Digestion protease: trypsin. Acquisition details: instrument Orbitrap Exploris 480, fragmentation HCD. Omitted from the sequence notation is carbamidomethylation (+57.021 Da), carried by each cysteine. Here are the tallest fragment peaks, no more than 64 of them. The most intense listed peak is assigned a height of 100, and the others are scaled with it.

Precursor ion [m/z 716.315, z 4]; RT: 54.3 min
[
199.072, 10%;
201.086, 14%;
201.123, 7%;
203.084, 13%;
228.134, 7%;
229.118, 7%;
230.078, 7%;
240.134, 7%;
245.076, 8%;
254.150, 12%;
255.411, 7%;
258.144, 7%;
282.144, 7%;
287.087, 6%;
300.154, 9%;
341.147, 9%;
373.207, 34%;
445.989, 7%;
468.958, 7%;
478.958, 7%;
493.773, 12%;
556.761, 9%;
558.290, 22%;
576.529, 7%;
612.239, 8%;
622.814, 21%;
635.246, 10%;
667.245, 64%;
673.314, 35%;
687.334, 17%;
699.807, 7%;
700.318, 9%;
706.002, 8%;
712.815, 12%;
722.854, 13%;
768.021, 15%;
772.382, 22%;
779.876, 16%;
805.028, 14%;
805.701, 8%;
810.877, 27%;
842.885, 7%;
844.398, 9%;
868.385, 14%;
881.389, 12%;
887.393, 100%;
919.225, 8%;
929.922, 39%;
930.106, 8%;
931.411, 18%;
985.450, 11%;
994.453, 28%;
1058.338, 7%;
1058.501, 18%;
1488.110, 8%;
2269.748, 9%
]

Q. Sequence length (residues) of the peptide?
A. 27 amino acid residues.

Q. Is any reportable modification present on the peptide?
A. None.

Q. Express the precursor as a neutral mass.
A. Mass (neutral) 2861.231 Da, computed as (m/z − 1.00728) × 4.

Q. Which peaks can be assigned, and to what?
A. 201.086 = int AE, 203.084 = b2, 230.078 = int GGD, 240.134 = int EK-H2O, 245.076 = int DE, 258.144 = int EK, 493.773 = y9++, 558.290 = y10++, 622.814 = y11++, 687.334 = y12++, 706.002 = y19+++, 722.854 = y13++, 768.021 = y21+++, 779.876 = y14++, 844.398 = y15++, 868.385 = y24+++, 887.393 = y25+++, 929.922 = y17++, 985.450 = y18-H2O++, 994.453 = y18++, 1058.501 = y19++

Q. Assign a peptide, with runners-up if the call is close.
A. AMGGDEGEKEGNENAEEEAAAIEEARR (prob. 99%)

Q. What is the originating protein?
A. Complexin (cpx, Q95PA1, Doryteuthis pealeii), residues 19 to 45.

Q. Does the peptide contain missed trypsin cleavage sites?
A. The number of missed sites is 2: after K9 and R26.

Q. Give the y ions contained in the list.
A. y9, y10, y11, y12, y13, y14, y15, y17, y18, y19, y21, y24 and y25.